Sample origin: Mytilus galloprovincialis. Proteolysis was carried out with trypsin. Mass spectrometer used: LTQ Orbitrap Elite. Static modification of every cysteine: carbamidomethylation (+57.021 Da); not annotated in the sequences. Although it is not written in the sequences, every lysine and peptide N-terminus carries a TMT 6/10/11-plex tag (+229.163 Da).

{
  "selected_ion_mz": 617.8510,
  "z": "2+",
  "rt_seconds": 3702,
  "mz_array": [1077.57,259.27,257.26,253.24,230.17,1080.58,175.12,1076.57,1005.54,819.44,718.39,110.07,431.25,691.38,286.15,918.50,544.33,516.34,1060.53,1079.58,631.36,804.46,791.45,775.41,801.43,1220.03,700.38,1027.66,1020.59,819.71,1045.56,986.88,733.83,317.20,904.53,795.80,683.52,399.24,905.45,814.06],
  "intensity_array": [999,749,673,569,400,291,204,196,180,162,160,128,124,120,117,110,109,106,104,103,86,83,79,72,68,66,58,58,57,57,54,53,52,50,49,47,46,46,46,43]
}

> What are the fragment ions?
230.17	whole tag
175.12	y1
819.44	b6
718.39	b5
431.25	b2
691.38	y6
286.15	y2-NH3
918.50	y8
544.33	b3
516.34	a3
631.36	b4
804.46	y7
791.45	a6
801.43	b6-H2O
700.38	b5-H2O
317.20	b1
399.24	y3-NH3

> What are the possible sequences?
SNISSTLQR
Certainty: confident

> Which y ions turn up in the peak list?
y1, y6, y7 and y8.

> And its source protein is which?
L-gulonate 3-dehydrogenase (MGAL_10B068546, A0A8B6BG73), residues 46 to 54.

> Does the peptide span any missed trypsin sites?
None.